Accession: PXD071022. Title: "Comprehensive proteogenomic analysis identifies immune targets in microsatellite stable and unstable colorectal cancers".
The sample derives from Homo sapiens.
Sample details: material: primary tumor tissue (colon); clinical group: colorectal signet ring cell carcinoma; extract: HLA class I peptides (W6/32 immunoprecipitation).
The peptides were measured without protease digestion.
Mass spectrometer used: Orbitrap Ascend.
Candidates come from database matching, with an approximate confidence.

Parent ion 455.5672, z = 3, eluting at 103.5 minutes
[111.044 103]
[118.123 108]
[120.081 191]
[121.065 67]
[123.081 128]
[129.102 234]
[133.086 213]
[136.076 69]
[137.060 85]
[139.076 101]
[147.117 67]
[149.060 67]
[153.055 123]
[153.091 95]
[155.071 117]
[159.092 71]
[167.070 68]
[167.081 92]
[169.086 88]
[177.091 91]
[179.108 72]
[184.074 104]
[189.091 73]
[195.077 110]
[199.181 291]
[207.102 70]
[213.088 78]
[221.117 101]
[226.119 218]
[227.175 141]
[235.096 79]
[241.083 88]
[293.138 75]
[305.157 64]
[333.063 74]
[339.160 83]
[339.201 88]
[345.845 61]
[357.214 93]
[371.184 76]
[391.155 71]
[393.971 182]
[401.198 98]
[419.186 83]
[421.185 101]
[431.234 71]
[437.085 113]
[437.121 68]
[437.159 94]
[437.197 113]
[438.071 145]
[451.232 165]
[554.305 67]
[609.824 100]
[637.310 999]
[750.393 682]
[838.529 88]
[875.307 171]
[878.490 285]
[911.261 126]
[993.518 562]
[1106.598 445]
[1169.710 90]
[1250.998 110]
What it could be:
  EELDKLWREF (confident)
Formula: C63H93N15O19; Cleavages seen: 6 of 9; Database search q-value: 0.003; Neutral mass: 1363.680 Da
Fragment assignments: 637.310: y4, 750.393: y5, 993.518: y7, 1106.598: y8, 878.490: y6, 226.119: y3²⁺, 120.081: F immonium, 451.232: y3, 357.214: LDK internal, 241.083: b2-H2O, 431.234: y6-NH3²⁺, 159.092: W immonium